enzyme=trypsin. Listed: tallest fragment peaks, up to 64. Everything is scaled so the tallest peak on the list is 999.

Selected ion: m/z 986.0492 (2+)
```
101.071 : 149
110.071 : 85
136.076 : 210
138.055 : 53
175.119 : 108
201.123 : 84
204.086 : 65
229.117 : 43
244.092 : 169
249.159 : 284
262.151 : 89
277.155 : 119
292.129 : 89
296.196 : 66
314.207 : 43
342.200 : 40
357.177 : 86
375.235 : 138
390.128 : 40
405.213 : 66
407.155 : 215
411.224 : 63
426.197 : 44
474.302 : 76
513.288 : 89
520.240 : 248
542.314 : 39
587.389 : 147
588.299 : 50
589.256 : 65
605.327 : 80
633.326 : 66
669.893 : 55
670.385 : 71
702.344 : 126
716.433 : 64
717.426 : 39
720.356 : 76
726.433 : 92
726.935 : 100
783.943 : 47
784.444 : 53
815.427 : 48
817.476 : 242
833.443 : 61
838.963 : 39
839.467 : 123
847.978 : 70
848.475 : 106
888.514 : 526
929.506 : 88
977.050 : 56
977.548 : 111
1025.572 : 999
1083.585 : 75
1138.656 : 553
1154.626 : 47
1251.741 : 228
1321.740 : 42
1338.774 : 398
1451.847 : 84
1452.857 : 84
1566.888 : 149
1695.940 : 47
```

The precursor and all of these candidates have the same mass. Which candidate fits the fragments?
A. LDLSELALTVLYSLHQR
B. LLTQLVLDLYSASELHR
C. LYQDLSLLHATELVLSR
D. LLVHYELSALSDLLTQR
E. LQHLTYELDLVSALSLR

C, LYQDLSLLHATELVLSR. Matched b and y ions per candidate: 4 for A, 2 for B, 28 for C, 3 for D and 3 for E.

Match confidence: high, 99%
Peak assignments:
101.071 imm Q
110.071 imm H
136.076 imm Y
175.119 y1
201.123 int LS
229.117 int DL
244.092 int QD
249.159 a2
262.151 y2
277.155 b2
292.129 int YQ
296.196 int LSL-H2O
314.207 int LSL
342.200 int ELV
357.177 int QDL
375.235 y3
405.213 b3
407.155 int YQD
474.302 y4
513.288 y9²⁺
520.240 b4
587.389 y5
605.327 a5
633.326 b5
669.893 y12²⁺
702.344 b6-H2O
716.433 y6
717.426 y13-H2O²⁺
720.356 b6
726.433 y13²⁺
726.935 y13²⁺ M+1
783.943 y14²⁺
784.444 y14²⁺ M+1
815.427 b7-H2O
817.476 y7
833.443 b7
838.963 y15-H2O²⁺
839.467 y15-NH3²⁺
847.978 y15²⁺
848.475 y15²⁺ M+1
888.514 y8
929.506 y16²⁺
977.050 parent-H2O²⁺
977.548 parent-H2O²⁺ M+1
1025.572 y9
1083.585 b9
1138.656 y10
1154.626 b10
1251.741 y11
1321.740 y12-NH3
1338.774 y12
1451.847 y13
1452.857 y13 M+1
1566.888 y14